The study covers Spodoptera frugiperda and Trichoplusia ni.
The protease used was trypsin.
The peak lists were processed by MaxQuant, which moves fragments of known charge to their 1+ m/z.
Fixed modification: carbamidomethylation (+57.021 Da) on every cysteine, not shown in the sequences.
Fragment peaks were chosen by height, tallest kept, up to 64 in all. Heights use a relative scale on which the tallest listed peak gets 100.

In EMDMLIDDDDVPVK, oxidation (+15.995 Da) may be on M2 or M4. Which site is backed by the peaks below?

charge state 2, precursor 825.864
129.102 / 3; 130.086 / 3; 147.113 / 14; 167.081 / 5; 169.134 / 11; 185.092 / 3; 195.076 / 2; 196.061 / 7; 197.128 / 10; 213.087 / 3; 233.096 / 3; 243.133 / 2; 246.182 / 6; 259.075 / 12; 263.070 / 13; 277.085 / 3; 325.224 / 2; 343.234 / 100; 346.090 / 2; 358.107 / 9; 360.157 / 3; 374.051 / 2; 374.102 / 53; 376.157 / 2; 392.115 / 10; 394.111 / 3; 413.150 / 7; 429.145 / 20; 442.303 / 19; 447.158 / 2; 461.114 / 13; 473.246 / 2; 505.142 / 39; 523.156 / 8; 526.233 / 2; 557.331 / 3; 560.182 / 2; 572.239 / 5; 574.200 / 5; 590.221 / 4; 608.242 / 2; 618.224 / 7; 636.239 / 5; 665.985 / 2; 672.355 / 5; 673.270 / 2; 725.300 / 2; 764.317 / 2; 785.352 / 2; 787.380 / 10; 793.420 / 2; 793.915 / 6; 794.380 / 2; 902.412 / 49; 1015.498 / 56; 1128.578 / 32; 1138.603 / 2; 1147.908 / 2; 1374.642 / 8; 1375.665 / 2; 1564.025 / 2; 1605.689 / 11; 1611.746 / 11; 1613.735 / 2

The assignment to M2 agrees with b(2) at 277.085, b(3) at 392.115 and y(12) at 1374.642, while the assignment to M4 does not. The modified site is M2, giving EM[Oxidation]DMLIDDDDVPVK.

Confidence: 0.99
Annotation: 343.234 y(3); 1015.498 y(9); 374.102 b(3)-H2O; 902.412 y(8); 505.142 b(4)-H2O; 1128.578 y(10); 442.303 y(4); 147.113 y(1); 263.070 int(M[Oxidation]D); 461.114 int(DDDD); 259.075 b(2)-H2O; 169.134 int(VP-CO); 392.115 b(3); 787.380 y(7); 197.128 int(VP); 523.156 b(4); 1374.642 y(12); 618.224 b(5)-H2O; 246.182 y(2); 636.239 b(5); 672.355 y(6); 572.239 b(5)-CH4SO; 129.102 y(1)-H2O; 213.087 b(2)-CH4SO; 277.085 b(2); 394.111 int(M[Oxidation]DM); 557.331 y(5); 130.086 y(1)-NH3; 360.157 int(DML); 608.242 a(5); 325.224 y(3)-H2O; 346.090 int(DDD); 473.246 int(DMLI)